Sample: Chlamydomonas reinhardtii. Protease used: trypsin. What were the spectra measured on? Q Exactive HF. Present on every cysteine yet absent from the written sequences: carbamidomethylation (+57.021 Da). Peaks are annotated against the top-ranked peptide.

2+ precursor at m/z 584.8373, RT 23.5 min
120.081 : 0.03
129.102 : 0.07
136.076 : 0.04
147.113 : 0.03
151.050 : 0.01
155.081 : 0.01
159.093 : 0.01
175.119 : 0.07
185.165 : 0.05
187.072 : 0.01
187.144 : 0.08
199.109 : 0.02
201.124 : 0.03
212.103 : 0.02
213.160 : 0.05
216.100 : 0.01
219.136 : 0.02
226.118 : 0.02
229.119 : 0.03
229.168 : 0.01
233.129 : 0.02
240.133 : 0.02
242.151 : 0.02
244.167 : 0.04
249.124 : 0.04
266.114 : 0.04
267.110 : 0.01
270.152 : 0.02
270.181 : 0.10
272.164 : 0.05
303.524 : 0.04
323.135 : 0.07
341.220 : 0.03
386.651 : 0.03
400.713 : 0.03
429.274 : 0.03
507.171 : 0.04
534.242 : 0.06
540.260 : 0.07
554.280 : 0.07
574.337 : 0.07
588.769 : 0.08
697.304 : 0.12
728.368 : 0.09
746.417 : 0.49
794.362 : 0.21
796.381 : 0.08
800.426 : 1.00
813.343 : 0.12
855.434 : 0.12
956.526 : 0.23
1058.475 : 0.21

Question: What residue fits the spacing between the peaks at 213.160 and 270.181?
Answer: The gap comes to 57.021. The residue that fits is glycine (G), residue mass 57.021.

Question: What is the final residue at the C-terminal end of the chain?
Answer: R (arginine).

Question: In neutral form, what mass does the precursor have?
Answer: Taking the proton mass 1.00728 off the m/z and then multiplying by 2 gives 1167.660 Da.

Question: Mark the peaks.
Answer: 175.119 [y1 +R] | 574.337 [y5] | 800.426 [y7 +PE] | 400.713 [y7++] | 956.526 [y9 +GV] | 213.160 [b2 +VL] | 270.181 [b3 +G] | 185.165 [a2]

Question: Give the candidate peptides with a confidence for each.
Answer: VLGVPEQGTLR - 95%

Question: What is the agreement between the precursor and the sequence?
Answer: Taking 584.8379 as the calculated m/z, the error equals -1.0 ppm.

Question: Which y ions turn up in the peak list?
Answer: y1, y5, y7 and y9.

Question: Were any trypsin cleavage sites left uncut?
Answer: The peptide contains none.